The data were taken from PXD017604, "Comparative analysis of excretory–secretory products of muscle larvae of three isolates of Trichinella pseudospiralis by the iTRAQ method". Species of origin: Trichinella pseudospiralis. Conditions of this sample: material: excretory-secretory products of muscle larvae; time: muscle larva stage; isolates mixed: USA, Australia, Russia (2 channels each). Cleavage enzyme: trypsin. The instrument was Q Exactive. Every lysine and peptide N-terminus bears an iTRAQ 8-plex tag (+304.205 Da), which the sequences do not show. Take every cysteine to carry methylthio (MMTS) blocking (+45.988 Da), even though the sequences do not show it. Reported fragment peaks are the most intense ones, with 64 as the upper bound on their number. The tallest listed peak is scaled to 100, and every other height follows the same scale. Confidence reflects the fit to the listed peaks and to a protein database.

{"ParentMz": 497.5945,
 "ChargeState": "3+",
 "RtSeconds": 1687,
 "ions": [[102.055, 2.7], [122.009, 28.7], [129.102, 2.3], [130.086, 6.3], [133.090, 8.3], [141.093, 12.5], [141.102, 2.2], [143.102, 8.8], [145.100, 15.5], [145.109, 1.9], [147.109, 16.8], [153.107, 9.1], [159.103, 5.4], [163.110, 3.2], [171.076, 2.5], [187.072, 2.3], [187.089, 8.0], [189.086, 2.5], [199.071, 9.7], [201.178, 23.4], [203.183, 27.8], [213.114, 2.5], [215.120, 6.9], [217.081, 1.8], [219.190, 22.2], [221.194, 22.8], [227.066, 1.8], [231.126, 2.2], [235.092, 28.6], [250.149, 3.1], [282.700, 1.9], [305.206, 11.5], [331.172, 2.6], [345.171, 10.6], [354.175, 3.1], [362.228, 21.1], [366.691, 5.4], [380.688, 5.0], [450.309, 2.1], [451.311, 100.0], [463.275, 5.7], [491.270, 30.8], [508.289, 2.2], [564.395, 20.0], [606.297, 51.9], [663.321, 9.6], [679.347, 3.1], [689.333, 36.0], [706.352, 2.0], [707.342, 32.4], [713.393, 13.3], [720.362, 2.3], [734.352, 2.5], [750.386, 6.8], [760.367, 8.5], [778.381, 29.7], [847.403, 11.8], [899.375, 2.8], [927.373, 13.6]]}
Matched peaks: y1 at 451.31, y2 at 564.40, y2^2+ at 282.70, y3 at 713.39, b1 at 362.23, b2 at 491.27, b3 at 606.30, b4 at 707.34, b5 at 778.38, b6 at 927.37, b4-18 at 689.33, b5-18 at 760.37, a2 at 463.28, a4 at 679.35, a5 at 750.39, a6 at 899.38, internal-DT-28 at 189.09, internal-DT-18 at 199.07, internal-DT at 217.08, imm E at 102.06
Peptide: GEDTACIK - high, 99%
Elemental formula: C48[13C]14H107N15[15N]2O20S2
Explained intensity: 53%
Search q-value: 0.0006
Neutral mass: 1489.762 Da